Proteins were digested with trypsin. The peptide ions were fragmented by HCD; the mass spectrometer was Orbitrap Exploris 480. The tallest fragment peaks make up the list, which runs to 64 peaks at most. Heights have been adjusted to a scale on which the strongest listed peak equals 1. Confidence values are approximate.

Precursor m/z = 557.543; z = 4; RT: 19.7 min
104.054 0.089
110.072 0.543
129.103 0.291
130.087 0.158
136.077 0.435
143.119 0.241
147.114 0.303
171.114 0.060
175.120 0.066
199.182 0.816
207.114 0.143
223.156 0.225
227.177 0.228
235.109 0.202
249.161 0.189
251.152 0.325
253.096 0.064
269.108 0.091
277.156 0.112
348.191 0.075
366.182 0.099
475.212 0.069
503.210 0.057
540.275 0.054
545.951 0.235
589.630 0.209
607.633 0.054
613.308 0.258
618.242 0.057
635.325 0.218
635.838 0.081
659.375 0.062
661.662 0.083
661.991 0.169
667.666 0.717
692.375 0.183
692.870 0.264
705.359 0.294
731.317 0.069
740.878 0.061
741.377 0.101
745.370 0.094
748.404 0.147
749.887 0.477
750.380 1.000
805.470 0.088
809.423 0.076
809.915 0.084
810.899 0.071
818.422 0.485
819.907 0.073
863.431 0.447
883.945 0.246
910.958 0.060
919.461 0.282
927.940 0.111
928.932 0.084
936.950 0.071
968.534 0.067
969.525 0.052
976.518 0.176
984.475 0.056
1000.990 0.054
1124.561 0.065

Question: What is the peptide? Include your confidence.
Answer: ILYAMHDLSNTYNRPYKK [almost certain]

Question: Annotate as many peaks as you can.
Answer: y1 (147.114) | y6 (805.470) | y7 (968.534) | y10²⁺ (635.838) | y11²⁺ (692.375) | y12²⁺ (749.887) | y13²⁺ (818.422) | y13³⁺ (545.951) | y14²⁺ (883.945) | y14³⁺ (589.630) | y15²⁺ (919.461) | y15³⁺ (613.308) | y16²⁺ (1000.990) | y16³⁺ (667.666) | y17³⁺ (705.359) | b2 (227.177) | y1-H2O (129.103) | y1-NH3 (130.087) | y12-H2O²⁺ (740.878) | y12-NH3²⁺ (741.377) | y13-H2O²⁺ (809.423) | y13-NH3²⁺ (809.915) | y15-NH3²⁺ (910.958) | a2 (199.182) | int. YA-CO (207.114) | int. YA (235.109) | int. LY-CO (249.161) | int. HD (253.096) | int. MH (269.108) | int. LY (277.156) | int. HDL (366.182) | int. YAMH (503.210) | M immonium (104.054) | H immonium (110.072) | Y immonium (136.077) | y11²⁺+i (692.870)

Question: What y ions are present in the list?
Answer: y1, y6, y7, y10, y11, y12, y13, y14, y15, y16 and y17.

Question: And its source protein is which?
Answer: DNA gyrase subunit A (gyrA, A0A4P6HF42, Solidesulfovibrio carbinolicus), residues 42 to 59.

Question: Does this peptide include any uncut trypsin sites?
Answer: The chain stayed uncut after K17, which makes 1.

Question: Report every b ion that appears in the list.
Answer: b2.